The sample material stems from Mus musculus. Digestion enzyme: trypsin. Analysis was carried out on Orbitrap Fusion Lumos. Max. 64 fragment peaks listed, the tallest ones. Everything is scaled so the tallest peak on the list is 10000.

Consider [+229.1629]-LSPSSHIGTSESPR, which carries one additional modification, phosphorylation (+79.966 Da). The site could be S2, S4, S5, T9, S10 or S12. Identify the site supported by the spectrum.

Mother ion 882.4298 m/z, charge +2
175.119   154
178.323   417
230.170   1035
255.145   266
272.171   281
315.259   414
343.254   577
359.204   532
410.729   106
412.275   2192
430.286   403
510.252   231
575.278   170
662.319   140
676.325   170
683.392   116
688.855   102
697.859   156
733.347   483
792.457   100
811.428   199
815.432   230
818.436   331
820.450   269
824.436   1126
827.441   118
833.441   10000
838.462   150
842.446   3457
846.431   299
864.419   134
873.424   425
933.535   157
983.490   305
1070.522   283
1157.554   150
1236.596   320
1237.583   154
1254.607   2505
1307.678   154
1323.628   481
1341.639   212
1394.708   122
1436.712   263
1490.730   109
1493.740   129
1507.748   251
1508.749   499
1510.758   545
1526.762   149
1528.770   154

Site: S2. Peptide: [+229.1629]-LS[+79.9663]PSSHIGTSESPR. The fragment evidence, b2 at 510.252, y11 at 1157.554 and y12 at 1254.607, agrees with S2 but not with S4. A fit to b2 at 510.252, y11 at 1157.554 and y12 at 1254.607 is obtained with S2 and not with S5. Ion evidence (y7 at 733.347, y9 at 983.490 and y12 at 1254.607) fits S2, not T9.

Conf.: high
Fragment ions: 175.12 is y1; 272.17 is y2; 359.20 is y3; 575.28 is y5; 676.33 is y6; 733.35 is y7; 846.43 is y8; 983.49 is y9; 1070.52 is y10; 1157.55 is y11; 1254.61 is y12; 343.25 is b1; 510.25 is b2; 255.15 is y2-NH3; 1236.60 is y12-H2O; 1237.58 is y12-NH3; 1323.63 is y13-H3PO4; 662.32 is y13-H3PO4^2; 412.28 is b2-H3PO4; 683.39 is b5-H3PO4; 820.45 is b6-H3PO4; 933.54 is b7-H3PO4; 1307.68 is b11-H3PO4; 1394.71 is b12-H3PO4; 697.86 is b12-H3PO4^2; 315.26 is a1; 833.44 is precursor-H3PO4^2; 873.42 is precursor-H2O^2; 230.17 is intact tag